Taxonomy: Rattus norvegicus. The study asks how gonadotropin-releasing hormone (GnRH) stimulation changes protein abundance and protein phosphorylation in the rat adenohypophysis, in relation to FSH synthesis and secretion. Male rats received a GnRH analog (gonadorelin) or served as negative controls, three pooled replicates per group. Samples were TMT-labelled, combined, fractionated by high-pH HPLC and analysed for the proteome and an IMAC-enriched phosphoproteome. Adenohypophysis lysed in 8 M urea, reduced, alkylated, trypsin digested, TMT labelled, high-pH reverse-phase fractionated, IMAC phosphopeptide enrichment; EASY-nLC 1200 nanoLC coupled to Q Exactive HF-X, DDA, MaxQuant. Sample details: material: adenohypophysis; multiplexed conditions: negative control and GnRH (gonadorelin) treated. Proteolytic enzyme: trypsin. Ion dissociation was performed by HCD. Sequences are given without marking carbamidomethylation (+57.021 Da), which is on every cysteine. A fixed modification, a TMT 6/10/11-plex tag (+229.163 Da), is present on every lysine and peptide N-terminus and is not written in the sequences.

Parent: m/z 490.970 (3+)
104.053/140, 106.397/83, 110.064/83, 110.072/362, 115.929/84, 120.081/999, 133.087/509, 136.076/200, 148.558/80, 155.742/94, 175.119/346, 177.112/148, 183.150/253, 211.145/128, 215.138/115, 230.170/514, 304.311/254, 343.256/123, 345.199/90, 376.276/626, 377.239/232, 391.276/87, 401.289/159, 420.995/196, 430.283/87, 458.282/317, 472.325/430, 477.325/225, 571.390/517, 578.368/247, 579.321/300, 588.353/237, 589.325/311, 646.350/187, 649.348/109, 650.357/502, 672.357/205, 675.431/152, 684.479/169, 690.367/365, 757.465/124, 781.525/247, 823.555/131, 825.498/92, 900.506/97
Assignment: DIMTPLVALLR (confidence 0.99)
Modified residues: only the fixed ones | Chemical formula: C64[13C]4H120N15[15N]O17S | Calculated monoisotopic mass: 1469.8843 Da | Backbone bonds with an ion: 9 of 10 | From protein: HEAT repeat-containing protein 3 (Heatr3, D3ZV81) | Order taken from the database: none
Fragment assignments: {"imm M": 104.053, "y1": 175.119, "intact tag": 230.170, "b1": 345.199, "y7^2": 391.276, "y3": 401.289, "a2": 430.283, "b2": 458.282, "y4": 472.325, "y5": 571.390, "b3": 589.325, "b4-H2O": 672.357, "y6": 684.479, "b4": 690.367, "y7": 781.525, "b6": 900.506}